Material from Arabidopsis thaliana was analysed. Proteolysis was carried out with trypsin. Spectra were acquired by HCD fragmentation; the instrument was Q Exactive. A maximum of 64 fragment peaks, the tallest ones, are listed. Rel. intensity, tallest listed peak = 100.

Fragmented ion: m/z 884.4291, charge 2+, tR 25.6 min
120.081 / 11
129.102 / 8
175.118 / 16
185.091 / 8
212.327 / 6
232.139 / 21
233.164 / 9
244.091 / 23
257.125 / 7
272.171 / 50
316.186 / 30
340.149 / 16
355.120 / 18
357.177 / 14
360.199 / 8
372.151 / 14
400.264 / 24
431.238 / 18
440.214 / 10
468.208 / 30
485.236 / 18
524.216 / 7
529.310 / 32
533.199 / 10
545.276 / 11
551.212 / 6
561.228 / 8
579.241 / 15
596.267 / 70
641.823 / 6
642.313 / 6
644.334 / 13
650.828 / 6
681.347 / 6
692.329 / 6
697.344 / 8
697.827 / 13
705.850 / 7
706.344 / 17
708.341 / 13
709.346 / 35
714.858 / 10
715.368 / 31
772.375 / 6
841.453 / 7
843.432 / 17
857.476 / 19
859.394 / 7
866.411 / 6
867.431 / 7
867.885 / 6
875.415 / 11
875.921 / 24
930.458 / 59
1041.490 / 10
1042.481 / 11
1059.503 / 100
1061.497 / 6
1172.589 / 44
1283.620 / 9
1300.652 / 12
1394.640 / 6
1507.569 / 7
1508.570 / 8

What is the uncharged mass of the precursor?
1766.844 Da, obtained as 2 × (m/z − 1.00728).

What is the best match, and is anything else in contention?
1. [-17.0265]-QLDQQIESQADEKPR - high

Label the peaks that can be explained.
{"175.118": "y1", "244.091": "int DQ", "257.125": "int QQ", "272.171": "y2", "340.149": "b3", "357.177": "int LDQ", "372.151": "int DQQ", "400.264": "y3", "440.214": "a4", "468.208": "b4", "485.236": "int LDQQ", "529.310": "y4", "579.241": "b5-NH3", "596.267": "b5", "641.823": "y11-H2O++", "642.313": "y11-NH3++", "644.334": "y5", "650.828": "y11++", "692.329": "b6-NH3", "705.850": "y12-H2O++", "706.344": "y12-NH3++", "709.346": "b6", "714.858": "y12++", "715.368": "y6", "772.375": "y13++", "843.432": "y7", "875.415": "p-H2O++", "875.921": "p-NH3++", "930.458": "y8", "1041.490": "y9-H2O", "1042.481": "y9-NH3", "1059.503": "y9", "1172.589": "y10", "1283.620": "y11-NH3", "1300.652": "y11"}

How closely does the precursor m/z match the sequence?
Computed m/z 884.4290, giving +0.1 ppm error.

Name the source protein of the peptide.
acid phosphatase (AT9943_LOCUS6141, A0A7G2E7W2), residues 349 to 363 (other genes whose proteins hold it: 4).